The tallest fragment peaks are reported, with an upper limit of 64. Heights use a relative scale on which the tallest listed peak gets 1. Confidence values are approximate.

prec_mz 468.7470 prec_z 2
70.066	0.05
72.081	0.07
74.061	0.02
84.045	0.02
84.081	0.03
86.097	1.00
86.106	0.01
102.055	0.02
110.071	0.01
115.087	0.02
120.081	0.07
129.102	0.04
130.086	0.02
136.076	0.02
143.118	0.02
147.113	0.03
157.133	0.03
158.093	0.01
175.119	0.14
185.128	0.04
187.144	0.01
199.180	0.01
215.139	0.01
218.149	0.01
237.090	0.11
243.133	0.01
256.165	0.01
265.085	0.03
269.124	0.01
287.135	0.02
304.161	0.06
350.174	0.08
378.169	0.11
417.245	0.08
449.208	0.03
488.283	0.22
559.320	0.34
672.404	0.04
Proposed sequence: C[Trioxidation]LLAALER, probability 85%
Modified residues: trioxidation on C1
Elemental formula: C38H69N11O14S
Calculated mass: 935.4746 Da
Precursor mass error: +5.2 ppm
Intensity explained: 85%
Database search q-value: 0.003
Source protein: Putative competence-damage inducible protein (cinA, A3DEA5)
Measured neutral mass: 935.479 Da
Assigned peaks: E-H2O immonium at 84.045 | L/I immonium at 86.097 | E immonium at 102.055 | internal LA-CO at 157.133 | y1-NH3+ at 158.093 | y1+ at 175.119 | internal LA at 185.128 | internal LE-CO at 215.139 | a2+ at 237.090 | internal LE at 243.133 | internal LAA at 256.165 | b2+ at 265.085 | y2-NH3+ at 287.135 | y2+ at 304.161 | a3+ at 350.174 | b3+ at 378.169 | y3+ at 417.245 | b4+ at 449.208 | y4+ at 488.283 | y5+ at 559.320 | y6+ at 672.404

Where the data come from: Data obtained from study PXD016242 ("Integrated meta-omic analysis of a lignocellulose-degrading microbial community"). Proteins were subjected to digestion with trypsin. Fragment spectra were generated by HCD and measured on Q Exactive.